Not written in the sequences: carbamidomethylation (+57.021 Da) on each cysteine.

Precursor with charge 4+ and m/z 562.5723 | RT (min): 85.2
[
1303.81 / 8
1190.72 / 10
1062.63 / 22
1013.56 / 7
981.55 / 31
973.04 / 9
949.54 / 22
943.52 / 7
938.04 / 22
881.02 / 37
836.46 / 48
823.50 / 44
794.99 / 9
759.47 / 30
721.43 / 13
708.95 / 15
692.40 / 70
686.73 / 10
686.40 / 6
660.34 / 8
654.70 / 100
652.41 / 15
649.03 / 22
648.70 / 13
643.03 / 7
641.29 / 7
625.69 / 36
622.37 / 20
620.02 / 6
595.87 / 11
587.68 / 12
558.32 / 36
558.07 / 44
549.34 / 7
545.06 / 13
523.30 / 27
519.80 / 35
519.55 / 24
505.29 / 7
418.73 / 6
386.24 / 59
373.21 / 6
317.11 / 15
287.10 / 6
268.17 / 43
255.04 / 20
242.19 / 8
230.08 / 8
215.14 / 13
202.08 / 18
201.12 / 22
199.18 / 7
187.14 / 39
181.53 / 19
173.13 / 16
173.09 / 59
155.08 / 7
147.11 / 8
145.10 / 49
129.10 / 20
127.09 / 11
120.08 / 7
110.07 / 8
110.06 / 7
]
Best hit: ATISNDGATILKLLDVVHPAAK, probability 0.99
Mods: none
Monoisotopic mass: 2246.2634 Da
Mass error: -1.5 ppm
Share of listed intensity explained: 86%
Bond coverage: 19 of 21
Residues the ladder does not order: A1-T2
Annotated peaks:
110.07	Imm-H
129.10	y1-H2O
145.10	y3^2+
147.11	y1
155.08	b2-H2O
173.09	b2
187.14	int. TI-CO
201.12	y2-NH3
202.08	int. SN
215.14	int. TI
230.08	int. ND
242.19	int. LK
268.17	b3-H2O
287.10	int. NDG
317.11	int. SND
373.21	b4
386.24	y4
418.73	y8^2+
519.55	y20^4+
519.80	y20^4+ 13C
523.30	y5
549.34	y16^3+
558.07	precursor-H2O^4+
558.32	precursor-NH3^4+
587.68	y17^3+
595.87	y11^2+
622.37	y6
625.69	y18^3+
641.29	b7-H2O
652.41	y12^2+
654.70	y19^3+
692.40	y20^3+
708.95	y13^2+
721.43	y7
759.47	y14^2+
794.99	y15^2+
823.50	y16^2+
836.46	y8
881.02	y17^2+
938.04	y18^2+
949.54	y9
973.04	y19-NH3^2+
981.55	y19^2+
1062.63	y10
1190.72	y11
1303.81	y12

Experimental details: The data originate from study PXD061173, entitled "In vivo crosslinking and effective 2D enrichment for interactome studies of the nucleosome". The sample was taken from Homo sapiens. The sample: strain: K562; material: whole cells; treatment: in vivo crosslinking with DSBSO; dose: 2 mM DSBSO; extract: DBCO bead affinity enrichment of crosslinked peptides, size exclusion fractionation; fraction: SEC fraction 10. Protein digestion was performed with trypsin. The spectra come from Orbitrap Eclipse, and fragmentation was by HCD.